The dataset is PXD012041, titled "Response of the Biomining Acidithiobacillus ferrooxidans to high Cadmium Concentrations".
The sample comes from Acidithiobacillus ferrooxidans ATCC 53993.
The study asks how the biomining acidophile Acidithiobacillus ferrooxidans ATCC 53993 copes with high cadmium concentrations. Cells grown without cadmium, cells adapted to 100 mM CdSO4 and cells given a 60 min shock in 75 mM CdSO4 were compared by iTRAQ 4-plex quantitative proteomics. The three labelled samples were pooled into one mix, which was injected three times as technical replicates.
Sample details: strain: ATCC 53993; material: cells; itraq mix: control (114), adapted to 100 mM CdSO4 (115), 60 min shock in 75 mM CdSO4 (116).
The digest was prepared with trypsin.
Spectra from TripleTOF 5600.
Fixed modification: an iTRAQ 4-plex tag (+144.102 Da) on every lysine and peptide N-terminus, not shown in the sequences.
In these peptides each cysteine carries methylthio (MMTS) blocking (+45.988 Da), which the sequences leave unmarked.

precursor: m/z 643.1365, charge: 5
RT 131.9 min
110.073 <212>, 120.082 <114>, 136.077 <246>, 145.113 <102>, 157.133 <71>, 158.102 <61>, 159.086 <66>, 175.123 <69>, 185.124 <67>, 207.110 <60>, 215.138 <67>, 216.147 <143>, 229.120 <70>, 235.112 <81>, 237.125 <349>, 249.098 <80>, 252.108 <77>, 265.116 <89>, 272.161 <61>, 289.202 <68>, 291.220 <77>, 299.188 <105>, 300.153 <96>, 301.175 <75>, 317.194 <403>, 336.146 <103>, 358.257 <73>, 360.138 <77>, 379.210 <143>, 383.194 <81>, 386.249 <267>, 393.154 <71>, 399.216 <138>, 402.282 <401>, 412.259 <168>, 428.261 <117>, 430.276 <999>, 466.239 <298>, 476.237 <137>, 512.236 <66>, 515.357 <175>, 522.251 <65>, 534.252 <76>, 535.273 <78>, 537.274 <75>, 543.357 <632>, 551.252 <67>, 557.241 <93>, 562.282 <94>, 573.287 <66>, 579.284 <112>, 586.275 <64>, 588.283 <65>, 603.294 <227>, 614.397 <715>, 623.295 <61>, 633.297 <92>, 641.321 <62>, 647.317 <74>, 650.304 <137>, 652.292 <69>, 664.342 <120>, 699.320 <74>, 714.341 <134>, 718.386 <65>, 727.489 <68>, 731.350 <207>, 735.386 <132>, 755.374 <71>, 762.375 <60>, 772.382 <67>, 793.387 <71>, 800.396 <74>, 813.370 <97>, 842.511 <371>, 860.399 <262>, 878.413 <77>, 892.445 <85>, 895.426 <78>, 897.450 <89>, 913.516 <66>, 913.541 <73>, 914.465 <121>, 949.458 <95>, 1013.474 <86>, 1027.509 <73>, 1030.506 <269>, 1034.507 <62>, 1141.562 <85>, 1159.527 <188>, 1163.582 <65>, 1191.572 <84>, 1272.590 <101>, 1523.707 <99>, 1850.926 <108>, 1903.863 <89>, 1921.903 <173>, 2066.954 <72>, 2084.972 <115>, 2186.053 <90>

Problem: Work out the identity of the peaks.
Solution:
- 379.21: y3 +GFR
- 466.24: y4 +S
- 603.29: y5 +H
- 731.35: y6 +Q
- 860.40: y7 +E
- 1030.51: y9 +GL
- 1159.53: y10 +E
- 1523.71: y13 +HNL
- 762.38: y13++
- 897.45: y15++ +NR
- 1850.93: y16 +G
- 1921.90: y17 +A
- 641.32: y17+++
- 2084.97: y18 +Y
- 2186.05: y19 +T
- 216.15: b1 +A
- 317.19: b2 +T
- 430.28: b3 +L
- 543.36: b4 +I
- 614.40: b5 +A
- 727.49: b6 +L
- 842.51: b7 +D
- 913.54: b8 +A
- 913.52: b16++
- 586.28: y5-NH3
- 714.34: y6-NH3
- 1013.47: y9-NH3
- 2066.95: y18-H2O
- 1034.51: y18-NH3++
- 1141.56: y20-NH3++
- 299.19: b2-H2O
- 289.20: a2
- 402.28: a3
- 215.14: internal TL
- 237.13: internal TY-CO
- 252.11: internal HN
- 265.12: internal TY
- 300.15: internal ALD
- 522.25: internal NRHN
- 110.07: immonium H
- 120.08: immonium F
- 136.08: immonium Y

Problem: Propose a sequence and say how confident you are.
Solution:
1) ATLIALDALTYAGNRHNLEGLEQHSGFR 0.99

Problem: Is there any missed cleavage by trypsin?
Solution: 1, C-terminal to R15.

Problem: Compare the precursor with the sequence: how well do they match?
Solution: m/z (calc) = 643.1404; error = -6.1 ppm.

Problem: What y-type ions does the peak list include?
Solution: y3, y4, y5, y6, y7, y9, y10, y13, y15, y16, y17, y18 and y19.